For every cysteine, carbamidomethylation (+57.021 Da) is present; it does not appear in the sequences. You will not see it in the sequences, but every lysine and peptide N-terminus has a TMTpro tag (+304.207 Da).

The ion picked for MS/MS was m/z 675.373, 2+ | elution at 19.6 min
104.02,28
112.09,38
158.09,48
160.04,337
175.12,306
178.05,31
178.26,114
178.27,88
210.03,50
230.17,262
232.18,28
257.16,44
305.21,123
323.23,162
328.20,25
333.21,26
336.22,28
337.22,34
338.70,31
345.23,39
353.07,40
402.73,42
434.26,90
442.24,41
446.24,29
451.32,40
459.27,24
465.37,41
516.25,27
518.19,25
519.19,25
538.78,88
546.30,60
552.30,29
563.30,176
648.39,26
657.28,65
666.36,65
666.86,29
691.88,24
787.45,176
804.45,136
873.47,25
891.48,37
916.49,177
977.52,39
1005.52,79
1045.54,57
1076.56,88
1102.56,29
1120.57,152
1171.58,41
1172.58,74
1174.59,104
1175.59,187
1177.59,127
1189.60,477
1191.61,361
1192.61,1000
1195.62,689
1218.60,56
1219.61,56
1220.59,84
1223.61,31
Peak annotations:
y(1) +R	175.12
y(3) +AV	345.23
y(4) +N	459.27
y(5) +S	546.30
y(7) +IQ	787.45
y(8) +E	916.49
b(1) +E	434.26
b(2) +E	563.30
b(4) +IQ	804.45
b(5) +S	891.48
b(6) +N	1005.52
b(7) +A	1076.56
y(1)-NH3	158.09
y(2)-NH3	257.16
y(3)-NH3	328.20
y(4)-NH3	442.24
b(5)-H2O	873.47
a(3)	648.39
a(6)	977.52
p-H2O 2+	666.36
p-NH3 2+	666.86
R-NH3 immonium	112.09
whole tag	305.21
Sequence: EEIQSNAVR
How sure: 0.99
Elemental formula: C50[13C]7H97N15[15N]2O20
Theoretical neutral mass: 1348.7271 Da
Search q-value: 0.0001
Taxon: Mus musculus
Observed mass: 1348.731 Da

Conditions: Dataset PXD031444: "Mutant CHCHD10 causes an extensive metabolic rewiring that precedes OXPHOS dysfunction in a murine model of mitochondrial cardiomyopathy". The biological material was derived from Mus musculus. Protease: trypsin. Instrument = Orbitrap Fusion Lumos; fragmentation = HCD.